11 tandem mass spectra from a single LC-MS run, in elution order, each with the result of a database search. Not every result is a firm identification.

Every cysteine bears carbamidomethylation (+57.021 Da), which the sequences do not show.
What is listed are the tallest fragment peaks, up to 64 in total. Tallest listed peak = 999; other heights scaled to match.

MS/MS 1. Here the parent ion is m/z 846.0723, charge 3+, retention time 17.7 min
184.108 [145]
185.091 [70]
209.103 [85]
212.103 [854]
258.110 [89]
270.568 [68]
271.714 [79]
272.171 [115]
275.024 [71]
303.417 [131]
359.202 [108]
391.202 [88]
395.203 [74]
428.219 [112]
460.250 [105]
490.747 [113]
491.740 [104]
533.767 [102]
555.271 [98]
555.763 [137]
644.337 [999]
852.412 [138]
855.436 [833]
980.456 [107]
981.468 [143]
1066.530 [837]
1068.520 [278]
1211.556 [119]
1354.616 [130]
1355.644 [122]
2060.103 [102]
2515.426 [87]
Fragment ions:
m/z 272.171: y2+
m/z 359.202: y3+
m/z 460.250: y4+
m/z 644.337: y6+
m/z 855.436: y8+
m/z 428.219: y8++
m/z 1066.530: y10+
m/z 533.767: y10++
m/z 1354.616: y14+
m/z 395.203: b3+
m/z 391.202: b7++
m/z 852.412: b8+
m/z 981.468: b9+
m/z 555.271: b10++
m/z 184.108: int. PN-CO
m/z 185.091: int. SP
m/z 209.103: int. HA
m/z 212.103: int. PN
m/z 258.110: int. Q[Deamidated]Q
Proposed peptides:
  KEHASIDAQ[Deamidated]QAGSGSPNPNPSTSPR isolated at M+2 [weak]
  KEHASIDAQQAGSGSPNPNPSTSPR isolated at M+3 [very weak]
  KEHASIDAQQ[Deamidated]AGSGSPNPNPSTSPR isolated at M+2 [very weak]
Either deamidation, or the instrument picked a heavier isotope.
Source protein: NAD-dependent protein deacetylase sirtuin-2 (SIRT2, A0ABI8A887)

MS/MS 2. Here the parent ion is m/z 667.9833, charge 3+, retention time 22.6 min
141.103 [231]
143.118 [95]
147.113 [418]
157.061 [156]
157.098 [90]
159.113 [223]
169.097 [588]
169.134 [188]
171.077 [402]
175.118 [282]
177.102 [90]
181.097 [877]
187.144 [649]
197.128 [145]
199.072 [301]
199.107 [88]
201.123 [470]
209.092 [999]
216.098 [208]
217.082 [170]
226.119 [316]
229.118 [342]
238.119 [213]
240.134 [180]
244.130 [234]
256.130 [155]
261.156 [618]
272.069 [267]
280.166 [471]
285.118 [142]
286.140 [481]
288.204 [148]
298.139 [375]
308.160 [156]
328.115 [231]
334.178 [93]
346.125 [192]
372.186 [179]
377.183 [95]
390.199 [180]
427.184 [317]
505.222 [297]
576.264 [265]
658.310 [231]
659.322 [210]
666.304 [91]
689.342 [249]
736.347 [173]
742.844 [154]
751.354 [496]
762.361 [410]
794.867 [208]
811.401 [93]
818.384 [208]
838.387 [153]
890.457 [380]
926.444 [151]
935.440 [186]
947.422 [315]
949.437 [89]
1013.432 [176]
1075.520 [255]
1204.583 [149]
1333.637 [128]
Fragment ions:
m/z 147.113: y1+
m/z 261.156: y2+
m/z 390.199: y3+
m/z 505.222: y4+
m/z 576.264: y5+
m/z 689.342: y6+
m/z 818.384: y7+
m/z 947.422: y8+
m/z 1075.520: y9+
m/z 1204.583: y10+
m/z 1333.637: y11+
m/z 751.354: y13++
m/z 794.867: y14++
m/z 838.387: y15++
m/z 244.130: y2-NH3+
m/z 372.186: y3-H2O+
m/z 658.310: y11-H2O++
m/z 742.844: y13-NH3++
m/z 209.092: b2-H2O+
m/z 308.160: b3-H2O+
m/z 199.107: a2+
m/z 238.119: int. SPA-H2O
m/z 256.130: int. SPA
m/z 298.139: int. PAE
m/z 427.184: int. PAEE
Proposed peptides:
  EPVSSPAEEKEELADENK isolated at M+1 [very strong]
Explained intensity: 41% | Cleavages seen: 14 of 17 | Source protein: Caveolae associated protein 2 (CAVIN2, A0ABI7XUL2)

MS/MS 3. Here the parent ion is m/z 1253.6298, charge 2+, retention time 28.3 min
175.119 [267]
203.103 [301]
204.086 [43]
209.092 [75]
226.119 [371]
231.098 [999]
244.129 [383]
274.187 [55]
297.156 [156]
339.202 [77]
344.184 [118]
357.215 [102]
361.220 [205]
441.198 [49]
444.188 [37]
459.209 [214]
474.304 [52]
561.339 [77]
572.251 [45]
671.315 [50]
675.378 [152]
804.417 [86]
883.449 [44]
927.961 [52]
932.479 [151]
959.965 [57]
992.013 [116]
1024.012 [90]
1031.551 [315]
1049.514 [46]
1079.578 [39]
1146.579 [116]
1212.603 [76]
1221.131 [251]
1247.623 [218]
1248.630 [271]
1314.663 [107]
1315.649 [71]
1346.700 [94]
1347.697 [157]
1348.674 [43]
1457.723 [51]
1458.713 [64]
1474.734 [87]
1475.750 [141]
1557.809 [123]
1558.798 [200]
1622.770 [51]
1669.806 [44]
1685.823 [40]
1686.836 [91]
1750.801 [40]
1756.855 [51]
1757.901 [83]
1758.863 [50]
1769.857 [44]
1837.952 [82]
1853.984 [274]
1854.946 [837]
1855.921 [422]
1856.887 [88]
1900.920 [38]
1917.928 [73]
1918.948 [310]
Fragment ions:
m/z 175.119: y1+
m/z 274.187: y2+
m/z 361.220: y3+
m/z 474.304: y4+
m/z 561.339: y5+
m/z 675.378: y6+
m/z 804.417: y7+
m/z 932.479: y8+
m/z 1031.551: y9+
m/z 1146.579: y10+
m/z 1247.623: y11+
m/z 1346.700: y12+
m/z 1475.750: y13+
m/z 1622.770: y14+
m/z 959.965: y17++
m/z 1024.012: y18++
m/z 231.098: b2+
m/z 344.184: b3+
m/z 459.209: b4+
m/z 883.449: b8+
m/z 1457.723: y13-H2O+
m/z 1458.713: y13-NH3+
m/z 1686.836: y15-CH4SO+
m/z 1900.920: y17-H2O+
m/z 927.961: y17-CH4SO++
m/z 992.013: y18-CH4SO++
m/z 441.198: b4-H2O+
m/z 671.315: b12-H2O++
m/z 203.103: a2+
m/z 244.129: int. DK
m/z 297.156: int. PAQ
m/z 357.215: int. IDK
m/z 444.188: int. PAQM[Oxidation]
m/z 1248.630: y11+ M+1
m/z 1347.697: y12+ M+1
Proposed peptides:
  TEIDKPAQM[Oxidation]Q[Deamidated]VTDVQENSISVR isolated at M+1 [strong]
Explained intensity: 57% | Cleavages seen: 18 of 21 | Source protein: Fibronectin (FN1, A0ABI7ZUC0)

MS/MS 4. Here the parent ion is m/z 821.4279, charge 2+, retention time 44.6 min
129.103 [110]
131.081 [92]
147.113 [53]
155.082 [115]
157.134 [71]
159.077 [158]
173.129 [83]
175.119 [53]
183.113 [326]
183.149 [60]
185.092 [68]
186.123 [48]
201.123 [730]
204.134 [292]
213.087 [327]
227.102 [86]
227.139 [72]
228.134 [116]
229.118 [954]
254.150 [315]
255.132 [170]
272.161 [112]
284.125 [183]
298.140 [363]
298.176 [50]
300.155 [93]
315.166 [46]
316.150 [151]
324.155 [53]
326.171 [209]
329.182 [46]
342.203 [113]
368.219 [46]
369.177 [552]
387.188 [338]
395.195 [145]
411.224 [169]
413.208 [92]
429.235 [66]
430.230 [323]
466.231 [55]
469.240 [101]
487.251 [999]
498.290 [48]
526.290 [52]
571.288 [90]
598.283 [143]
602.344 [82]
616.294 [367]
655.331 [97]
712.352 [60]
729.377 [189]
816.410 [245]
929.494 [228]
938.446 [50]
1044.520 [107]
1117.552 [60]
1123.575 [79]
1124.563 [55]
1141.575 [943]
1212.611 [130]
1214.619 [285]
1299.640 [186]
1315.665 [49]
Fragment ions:
m/z 147.113: y1+
m/z 204.134: y2+
m/z 430.230: y4+
m/z 487.251: y5+
m/z 616.294: y6+
m/z 729.377: y7+
m/z 816.410: y8+
m/z 929.494: y9+
m/z 1044.520: y10+
m/z 1141.575: y11+
m/z 571.288: y11++
m/z 1212.611: y12+
m/z 1299.640: y13+
m/z 229.118: b2+
m/z 342.203: b3+
m/z 429.235: b4+
m/z 712.352: b7+
m/z 129.103: y1-H2O+
m/z 186.123: y2-H2O+
m/z 315.166: y3-H2O+
m/z 316.150: y3-NH3+
m/z 413.208: y4-NH3+
m/z 469.240: y5-H2O+
m/z 598.283: y6-H2O+
m/z 411.224: b4-H2O+
m/z 201.123: a2+
m/z 131.081: int. SA-CO
m/z 155.082: int. GP
m/z 159.077: int. SA
m/z 185.092: int. PD-CO
m/z 213.087: int. PD
m/z 227.102: int. PE
m/z 254.150: int. ISA-H2O
m/z 272.161: int. ISA
m/z 284.125: int. APD
m/z 300.155: int. LEG
m/z 326.171: int. PDL
m/z 387.188: int. DISA
m/z 526.290: int. PDLSL
m/z 655.331: int. PDLSLE
Proposed peptides:
  IDISAPDLSLEGPEGK isolated at M+1 [very strong]
Explained intensity: 76% | Cleavages seen: 13 of 15 | Source protein: AHNAK nucleoprotein (AHNAK, A0ABI8ARF9)

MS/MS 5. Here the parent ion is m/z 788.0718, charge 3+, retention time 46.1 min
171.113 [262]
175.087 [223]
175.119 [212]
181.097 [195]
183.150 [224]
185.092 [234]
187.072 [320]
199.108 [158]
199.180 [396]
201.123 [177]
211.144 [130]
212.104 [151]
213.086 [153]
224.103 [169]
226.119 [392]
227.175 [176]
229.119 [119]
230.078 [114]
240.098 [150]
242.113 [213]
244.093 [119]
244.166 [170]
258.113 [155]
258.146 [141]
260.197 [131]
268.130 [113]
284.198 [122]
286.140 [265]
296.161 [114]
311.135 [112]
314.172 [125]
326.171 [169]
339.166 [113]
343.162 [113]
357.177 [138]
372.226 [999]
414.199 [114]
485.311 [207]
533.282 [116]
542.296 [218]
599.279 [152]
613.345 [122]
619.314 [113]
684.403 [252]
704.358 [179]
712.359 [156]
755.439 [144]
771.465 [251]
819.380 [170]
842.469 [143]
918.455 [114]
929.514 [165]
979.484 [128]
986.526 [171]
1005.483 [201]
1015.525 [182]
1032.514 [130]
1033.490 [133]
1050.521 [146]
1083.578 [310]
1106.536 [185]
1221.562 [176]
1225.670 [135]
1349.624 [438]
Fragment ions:
m/z 372.226: y3+
m/z 485.311: y4+
m/z 684.403: y6+
m/z 755.439: y7+
m/z 842.469: y8+
m/z 929.514: y9+
m/z 986.526: y10+
m/z 1083.578: y11+
m/z 542.296: y11++
m/z 979.484: b11+
m/z 1050.521: b12+
m/z 258.146: y2-NH3+
m/z 533.282: y11-H2O++
m/z 619.314: b8-H2O+
m/z 1032.514: b12-H2O+
m/z 1033.490: b12-NH3+
m/z 212.104: int. GPG
m/z 224.103: int. GPS-H2O
m/z 226.119: int. AGP
m/z 242.113: int. GPS
m/z 326.171: int. IDP
m/z 339.166: int. PGPS
m/z 343.162: int. LDN
m/z 414.199: int. LDNA
Proposed peptides:
  GAGPGPSLLDNAIDPGSSAAQLPQK isolated at M+1 [strong]
Explained intensity: 41% | Cleavages seen: 10 of 24 | Source protein: Syndecan (SDC3, A0ABI7YHB5)

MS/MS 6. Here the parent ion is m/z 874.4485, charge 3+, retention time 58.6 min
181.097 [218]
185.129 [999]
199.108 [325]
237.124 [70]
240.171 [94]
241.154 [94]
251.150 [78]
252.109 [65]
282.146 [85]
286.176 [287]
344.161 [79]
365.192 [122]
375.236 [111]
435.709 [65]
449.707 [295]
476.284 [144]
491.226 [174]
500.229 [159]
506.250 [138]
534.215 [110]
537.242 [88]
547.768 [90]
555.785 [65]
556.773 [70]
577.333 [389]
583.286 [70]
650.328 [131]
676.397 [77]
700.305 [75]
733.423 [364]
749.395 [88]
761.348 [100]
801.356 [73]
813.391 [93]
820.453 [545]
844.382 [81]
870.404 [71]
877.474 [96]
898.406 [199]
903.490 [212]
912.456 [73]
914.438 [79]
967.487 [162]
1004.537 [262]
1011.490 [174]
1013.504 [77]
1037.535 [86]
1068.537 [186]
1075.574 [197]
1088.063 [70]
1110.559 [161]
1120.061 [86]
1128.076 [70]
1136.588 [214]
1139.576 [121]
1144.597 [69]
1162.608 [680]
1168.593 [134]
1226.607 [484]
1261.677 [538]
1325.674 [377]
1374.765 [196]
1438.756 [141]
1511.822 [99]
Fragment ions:
m/z 375.236: y3+
m/z 476.284: y4+
m/z 577.333: y5+
m/z 676.397: y6+
m/z 733.423: y7+
m/z 820.453: y8+
m/z 967.487: y9+
m/z 1068.537: y10+
m/z 185.129: b2+
m/z 903.490: y9-CH4SO+
m/z 1004.537: y10-CH4SO+
m/z 1013.504: b20-NH3++
m/z 365.192: int. LNH
Proposed peptides:
  LAAPSYGDLNHLVSLTM[Oxidation]SGVTTSLR isolated at M+2 [weak]
  LAAPSYGDLN[Deamidated]HLVSLTM[Oxidation]SGVTTSLR isolated at M+1 [very weak]
Either deamidation, or the instrument picked a heavier isotope.
Source protein: Tubulin beta chain (TUBB1, B5LX42)

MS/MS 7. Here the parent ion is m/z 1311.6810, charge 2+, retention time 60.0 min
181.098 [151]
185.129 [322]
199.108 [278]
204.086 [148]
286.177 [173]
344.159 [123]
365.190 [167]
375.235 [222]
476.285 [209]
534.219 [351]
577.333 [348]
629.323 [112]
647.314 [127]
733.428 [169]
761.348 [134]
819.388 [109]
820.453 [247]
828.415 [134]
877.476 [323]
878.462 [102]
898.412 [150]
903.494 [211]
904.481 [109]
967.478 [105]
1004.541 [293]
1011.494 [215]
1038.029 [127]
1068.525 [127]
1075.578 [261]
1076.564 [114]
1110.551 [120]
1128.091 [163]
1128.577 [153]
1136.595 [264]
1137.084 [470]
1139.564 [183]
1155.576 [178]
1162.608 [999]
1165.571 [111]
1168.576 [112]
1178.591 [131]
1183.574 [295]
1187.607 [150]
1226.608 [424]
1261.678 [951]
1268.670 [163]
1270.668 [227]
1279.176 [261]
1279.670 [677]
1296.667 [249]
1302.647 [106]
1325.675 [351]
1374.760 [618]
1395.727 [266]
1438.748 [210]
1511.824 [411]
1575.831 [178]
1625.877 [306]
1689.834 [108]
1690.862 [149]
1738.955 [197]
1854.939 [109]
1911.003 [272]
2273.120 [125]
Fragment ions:
m/z 375.235: y3+
m/z 476.285: y4+
m/z 577.333: y5+
m/z 733.428: y7+
m/z 820.453: y8+
m/z 967.478: y9+
m/z 1068.525: y10+
m/z 1268.670: y12+
m/z 185.129: b2+
m/z 1139.564: b11+
m/z 1438.748: b14+
m/z 903.494: y9-CH4SO+
m/z 1004.541: y10-CH4SO+
Proposed peptides:
  LAAPSYGDLNHLVSLTM[Oxidation]SGVTTSLR isolated at M+3 [strong]
Explained intensity: 18% | Cleavages seen: 11 of 24 | Source protein: Tubulin beta chain (TUBB1, B5LX42)

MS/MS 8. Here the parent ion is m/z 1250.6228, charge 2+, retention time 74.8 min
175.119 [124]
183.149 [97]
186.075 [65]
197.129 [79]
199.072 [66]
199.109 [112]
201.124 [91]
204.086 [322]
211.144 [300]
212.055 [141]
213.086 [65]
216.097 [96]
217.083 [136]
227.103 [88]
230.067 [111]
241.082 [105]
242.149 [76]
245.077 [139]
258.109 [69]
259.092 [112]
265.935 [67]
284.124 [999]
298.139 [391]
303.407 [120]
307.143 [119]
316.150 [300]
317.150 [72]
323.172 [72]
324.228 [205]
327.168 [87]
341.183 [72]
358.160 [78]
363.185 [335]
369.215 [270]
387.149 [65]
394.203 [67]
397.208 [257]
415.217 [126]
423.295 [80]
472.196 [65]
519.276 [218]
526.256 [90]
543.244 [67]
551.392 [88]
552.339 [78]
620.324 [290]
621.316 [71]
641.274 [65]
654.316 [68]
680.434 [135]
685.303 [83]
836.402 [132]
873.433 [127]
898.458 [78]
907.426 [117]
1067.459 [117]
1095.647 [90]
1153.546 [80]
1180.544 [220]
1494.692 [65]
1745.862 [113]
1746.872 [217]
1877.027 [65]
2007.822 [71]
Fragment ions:
m/z 307.143: y2+
m/z 907.426: y7+
m/z 1153.546: y9+
m/z 1745.862: y15+
m/z 873.433: y15++
m/z 245.077: b2+
m/z 358.160: b3+
m/z 526.256: b5+
m/z 641.274: b6+
m/z 217.083: a2+
m/z 1746.872: y15+ M+1
Proposed peptides:
  DELPADLPPLAVDFVEDKEVCK isolated at M+1 [strong]
Explained intensity: 14% | Cleavages seen: 8 of 21 | Source protein: Albumin (ALB, P49064)

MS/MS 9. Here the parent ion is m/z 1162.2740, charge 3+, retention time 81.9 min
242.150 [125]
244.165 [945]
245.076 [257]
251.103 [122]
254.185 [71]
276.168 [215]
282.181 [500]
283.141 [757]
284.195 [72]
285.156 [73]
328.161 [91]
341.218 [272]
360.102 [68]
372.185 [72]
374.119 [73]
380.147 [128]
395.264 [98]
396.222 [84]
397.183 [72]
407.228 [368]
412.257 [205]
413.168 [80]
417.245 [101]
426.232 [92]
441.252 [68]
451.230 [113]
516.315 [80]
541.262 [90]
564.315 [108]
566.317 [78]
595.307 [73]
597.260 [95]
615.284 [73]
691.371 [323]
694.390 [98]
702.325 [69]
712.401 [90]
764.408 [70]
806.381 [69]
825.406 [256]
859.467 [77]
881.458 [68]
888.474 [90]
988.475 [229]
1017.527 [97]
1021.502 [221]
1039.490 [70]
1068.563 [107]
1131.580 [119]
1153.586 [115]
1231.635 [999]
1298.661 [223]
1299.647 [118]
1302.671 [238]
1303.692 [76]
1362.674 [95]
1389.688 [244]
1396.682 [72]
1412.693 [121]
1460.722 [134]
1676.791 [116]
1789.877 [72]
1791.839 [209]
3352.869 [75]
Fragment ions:
m/z 244.165: y2+
m/z 407.228: y3+
m/z 691.371: y6+
m/z 1021.502: y9+
m/z 1231.635: y11+
m/z 1302.671: y12+
m/z 1389.688: y13+
m/z 1460.722: y14+
m/z 1676.791: y16+
m/z 1789.877: y17+
m/z 341.218: b3+
m/z 412.257: b4+
m/z 712.401: b7+
m/z 859.467: b8+
m/z 1017.527: b10+
m/z 1131.580: b11+
m/z 1299.647: b13+
m/z 694.390: b7-H2O+
m/z 1396.682: b14-NH3+
m/z 242.150: int. IQ
m/z 282.181: int. PAI
m/z 283.141: int. ANP
m/z 285.156: int. GNL
m/z 328.161: int. QAQ
m/z 372.185: int. AQTA
m/z 395.264: int. PAIL
m/z 396.222: int. NPAI
m/z 397.183: int. NPAN
m/z 426.232: int. PISQ
m/z 451.230: int. PANPA
m/z 541.262: int. PISQD
m/z 564.315: int. PANPAI
Proposed peptides:
  VIQAQTAFSANPANPAILSEASAPISQDGNLYPK isolated at M+1 [strong]
  VIQAQTAFSANPAN[Deamidated]PAILSEASAPISQDGNLYPK [very weak]
Either deamidation, or the instrument picked a heavier isotope.
Explained intensity: 66% | Cleavages seen: 17 of 33 | Source protein: PDZ domain-containing protein (SDCBP, A0ABI7WBG1)

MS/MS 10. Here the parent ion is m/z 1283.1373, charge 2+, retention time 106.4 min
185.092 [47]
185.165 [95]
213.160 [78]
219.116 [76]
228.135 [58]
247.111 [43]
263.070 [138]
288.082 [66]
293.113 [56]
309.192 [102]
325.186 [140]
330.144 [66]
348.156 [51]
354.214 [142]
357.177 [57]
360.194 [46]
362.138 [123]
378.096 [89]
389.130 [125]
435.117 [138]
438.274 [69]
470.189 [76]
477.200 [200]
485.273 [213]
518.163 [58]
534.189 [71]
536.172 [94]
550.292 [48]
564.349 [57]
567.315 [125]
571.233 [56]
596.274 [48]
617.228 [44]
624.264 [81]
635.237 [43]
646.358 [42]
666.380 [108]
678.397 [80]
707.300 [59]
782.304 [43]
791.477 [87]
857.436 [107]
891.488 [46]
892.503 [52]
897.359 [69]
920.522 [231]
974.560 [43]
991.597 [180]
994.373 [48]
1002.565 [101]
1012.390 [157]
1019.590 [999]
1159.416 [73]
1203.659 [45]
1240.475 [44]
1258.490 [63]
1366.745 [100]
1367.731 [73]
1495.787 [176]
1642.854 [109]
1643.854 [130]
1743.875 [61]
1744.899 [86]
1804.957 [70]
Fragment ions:
m/z 354.214: b4+
m/z 564.349: b6+
m/z 678.397: b7+
m/z 791.477: b8+
m/z 920.522: b9+
m/z 1019.590: b10+
m/z 1203.659: b12+
m/z 1366.745: b13+
m/z 1495.787: b14+
m/z 1642.854: b15+
m/z 1743.875: b16+
m/z 1002.565: b10-NH3+
m/z 991.597: a10+
m/z 288.082: int. GDD
m/z 325.186: int. PLN
m/z 330.144: int. PSY-H2O
m/z 348.156: int. PSY
m/z 357.177: int. NLE
m/z 360.194: int. M[Oxidation]VI
m/z 362.138: int. DM[Oxidation]V
m/z 378.096: int. DDM[Oxidation]
m/z 389.130: int. TGDD
m/z 435.117: int. GDDM[Oxidation]
m/z 438.274: int. PLNL
m/z 477.200: int. PSYE
m/z 567.315: int. PLNLE
m/z 624.264: int. PSYEF
m/z 666.380: int. PLNLEV
m/z 1643.854: b15+ M+1
Proposed peptides:
  KGPAPLNLEVPSYEFTGDDM[Oxidation]VIVG isolated at M+1 [strong]
Explained intensity: 61% | Cleavages seen: 11 of 23 | Source protein: Cytochrome b-c1 complex subunit Rieske, mitochondrial (UQCRFS1, A0ABI7W692)

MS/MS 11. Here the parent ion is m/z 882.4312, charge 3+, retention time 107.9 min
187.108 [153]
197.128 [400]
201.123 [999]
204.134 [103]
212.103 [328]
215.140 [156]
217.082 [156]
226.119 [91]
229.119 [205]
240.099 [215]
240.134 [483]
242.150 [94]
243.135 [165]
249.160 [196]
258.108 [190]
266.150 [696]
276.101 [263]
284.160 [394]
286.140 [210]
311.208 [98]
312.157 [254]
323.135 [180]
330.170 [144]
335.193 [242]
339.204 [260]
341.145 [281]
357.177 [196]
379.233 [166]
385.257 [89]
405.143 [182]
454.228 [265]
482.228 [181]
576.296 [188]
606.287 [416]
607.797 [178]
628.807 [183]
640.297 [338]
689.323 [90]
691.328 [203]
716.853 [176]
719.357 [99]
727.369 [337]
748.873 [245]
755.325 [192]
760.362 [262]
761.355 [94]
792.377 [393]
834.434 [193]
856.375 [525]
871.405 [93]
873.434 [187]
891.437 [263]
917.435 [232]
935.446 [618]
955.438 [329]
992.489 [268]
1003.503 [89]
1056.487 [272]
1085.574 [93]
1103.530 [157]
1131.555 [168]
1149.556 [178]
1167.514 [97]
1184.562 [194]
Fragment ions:
m/z 335.193: y3+
m/z 482.228: y4+
m/z 640.297: y6+
m/z 755.325: y7+
m/z 856.375: y8+
m/z 955.438: y9+
m/z 1056.487: y10+
m/z 217.082: b2+
m/z 330.170: b3+
m/z 935.446: b8+
m/z 576.296: y6-CH4SO+
m/z 691.328: y7-CH4SO+
m/z 792.377: y8-CH4SO+
m/z 891.437: y9-CH4SO+
m/z 992.489: y10-CH4SO+
m/z 1167.514: y11-NH3+
m/z 1149.556: y21-NH3++
m/z 312.157: b3-H2O+
m/z 917.435: b8-H2O+
m/z 266.150: int. PVS-H2O
m/z 284.160: int. PVS
Proposed peptides:
  DTLKQDSFPVSLEQTVTDSAM[Oxidation]TSK isolated at M+1 [very strong]
Explained intensity: 40% | Cleavages seen: 10 of 23 | Source protein: Microtubule-associated protein (MAP2, A0ABI7YUH5)

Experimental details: Sampled organism(s): Felis catus. Recorded for this sample: material: brain tissue; health: healthy. Protease: trypsin. The spectra come from Q Exactive HF, and fragmentation was by HCD.